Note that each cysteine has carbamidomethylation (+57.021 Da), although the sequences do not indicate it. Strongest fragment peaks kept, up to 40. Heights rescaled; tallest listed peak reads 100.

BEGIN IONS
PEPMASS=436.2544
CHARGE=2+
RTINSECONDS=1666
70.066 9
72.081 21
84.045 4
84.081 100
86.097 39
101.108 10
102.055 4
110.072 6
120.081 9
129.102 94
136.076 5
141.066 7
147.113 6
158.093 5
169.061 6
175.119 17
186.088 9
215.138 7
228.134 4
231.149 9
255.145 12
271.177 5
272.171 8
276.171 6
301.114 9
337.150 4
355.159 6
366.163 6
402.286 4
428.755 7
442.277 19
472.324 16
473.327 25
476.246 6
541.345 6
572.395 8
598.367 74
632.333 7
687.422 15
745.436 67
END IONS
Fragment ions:
- y1 +R, 175.119
- y4 +AII, 472.324
- b2 +AN, 186.088
- b3 +D, 301.114
- y2-NH3, 271.177
- b2-NH3, 169.061
- a2, 158.093
- imm. V, 72.081
- imm. L/I, 86.097
Peptide candidates:
- ANDVAIIR, 98%
Modifications: none | Precursor error: +2.2 ppm

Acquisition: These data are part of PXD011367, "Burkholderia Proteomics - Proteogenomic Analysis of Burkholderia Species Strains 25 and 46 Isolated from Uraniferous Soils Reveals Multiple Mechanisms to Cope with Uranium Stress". The sample originates from Burkholderia sp. H5.7(2011). Cell pellets lysed in SDS buffer with freeze-thaw and bead beating; SDS-PAGE lanes cut into four sections, in-gel trypsin digestion; nanoLC C18 60 min gradient, Q Exactive HF data-dependent MS/MS; three technical replicates. Experimental condition: strain: SRS-46; genome: SAMN08567954; material: cells; treatment: uranyl nitrate; dose: 1000 µM uranium; time: 1 day; medium: 4 M medium with 0.04% yeast extract. Proteins were cut into peptides with trypsin.